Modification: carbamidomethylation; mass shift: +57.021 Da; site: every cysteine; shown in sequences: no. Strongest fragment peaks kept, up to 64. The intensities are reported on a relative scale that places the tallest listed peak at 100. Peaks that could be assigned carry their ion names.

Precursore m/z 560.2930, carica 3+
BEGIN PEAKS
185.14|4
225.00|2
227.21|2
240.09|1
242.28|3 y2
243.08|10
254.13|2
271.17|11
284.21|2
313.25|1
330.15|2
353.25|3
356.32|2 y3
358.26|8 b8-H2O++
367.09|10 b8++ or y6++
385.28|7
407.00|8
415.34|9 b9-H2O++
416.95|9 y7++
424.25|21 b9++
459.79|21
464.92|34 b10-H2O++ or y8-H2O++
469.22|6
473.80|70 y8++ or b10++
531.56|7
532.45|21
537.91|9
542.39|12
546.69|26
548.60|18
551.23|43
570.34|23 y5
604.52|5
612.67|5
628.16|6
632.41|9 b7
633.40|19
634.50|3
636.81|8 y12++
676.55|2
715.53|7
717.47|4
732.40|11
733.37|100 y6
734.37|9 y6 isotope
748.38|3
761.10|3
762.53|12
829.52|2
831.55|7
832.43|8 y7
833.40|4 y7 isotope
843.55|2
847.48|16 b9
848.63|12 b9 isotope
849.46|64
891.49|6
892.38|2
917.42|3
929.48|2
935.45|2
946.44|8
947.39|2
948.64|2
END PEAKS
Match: VGHLPGATNVYDVNSK[Label:13C(6)15N(2)] (prob. 99%)
Mods: a heavy SILAC label on K16 | Precursor mass error: +0.3 ppm | Intensity explained: 47% | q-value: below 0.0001 | Taxon: Staphylococcus aureus | Neutral mass: 1677.857 Da | Order not fixed by the main ion series: V1-L4, P5-A7, T8-N9, D12-V13, S15-K16

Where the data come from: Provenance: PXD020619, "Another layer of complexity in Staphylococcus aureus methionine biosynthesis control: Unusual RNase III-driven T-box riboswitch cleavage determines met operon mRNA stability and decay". Sample source (organism): Staphylococcus aureus subsp. aureus str. Newman. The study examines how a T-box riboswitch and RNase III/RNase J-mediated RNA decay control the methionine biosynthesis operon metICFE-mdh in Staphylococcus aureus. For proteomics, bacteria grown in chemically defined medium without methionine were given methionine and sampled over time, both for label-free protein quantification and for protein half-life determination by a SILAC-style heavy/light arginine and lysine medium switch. Experimental condition: strain: Newman; material: cells; medium: chemically defined medium without methionine; treatment: methionine addition after methionine deprivation; dose: 10 mM methionine. The digestion used trypsin. Fragment masses are of low resolution, good to about 0.5 m/z.